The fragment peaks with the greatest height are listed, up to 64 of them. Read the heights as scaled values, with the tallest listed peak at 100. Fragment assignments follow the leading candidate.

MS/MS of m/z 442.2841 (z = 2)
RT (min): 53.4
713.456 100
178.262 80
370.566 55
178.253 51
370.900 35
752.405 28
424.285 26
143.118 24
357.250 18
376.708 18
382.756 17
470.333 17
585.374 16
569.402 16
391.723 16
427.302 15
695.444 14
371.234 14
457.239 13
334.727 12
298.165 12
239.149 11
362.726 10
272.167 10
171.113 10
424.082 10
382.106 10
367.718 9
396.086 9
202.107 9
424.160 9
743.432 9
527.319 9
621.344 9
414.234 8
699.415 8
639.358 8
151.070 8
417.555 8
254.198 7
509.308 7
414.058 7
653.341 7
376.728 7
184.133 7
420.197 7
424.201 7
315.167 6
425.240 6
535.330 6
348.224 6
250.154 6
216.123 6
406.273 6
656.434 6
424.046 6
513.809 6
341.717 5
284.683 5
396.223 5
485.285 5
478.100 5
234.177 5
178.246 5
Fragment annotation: y3+ at 357.250, y4+ at 470.333, y5+ at 569.402, y6+ at 656.434, y7+ at 713.456, b2+ at 171.113, b4+ at 315.167, b5+ at 414.234, b6+ at 527.319, y7-H2O+ at 695.444, y7-H2O++ at 348.224, b5-H2O+ at 396.223, b6-H2O+ at 509.308, a2+ at 143.118
Leading candidate: GIGSVLPLK
Match probability: 99%
Modifications: none; Formula: C41H74N10O11; Share of listed intensity explained: 27%; Cleavages seen: 5 of 8; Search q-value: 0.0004; Source protein: Ribonucleoprotein PTB-binding 2 (RAVER2, Q9HCJ3); Taxon: Homo sapiens; Order not fixed by the main ion series: G1-I2, P7-K9

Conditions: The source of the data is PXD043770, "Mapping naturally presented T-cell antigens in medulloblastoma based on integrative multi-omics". The sample under study is from Homo sapiens. Conditions of this sample: material: brain tumor tissue; clinical group: medulloblastoma; extract: HLA class I immunoprecipitation (W6/32). Data were acquired on peptides that had not been treated with a protease. Spectra were recorded on Orbitrap Fusion Lumos using CID fragmentation.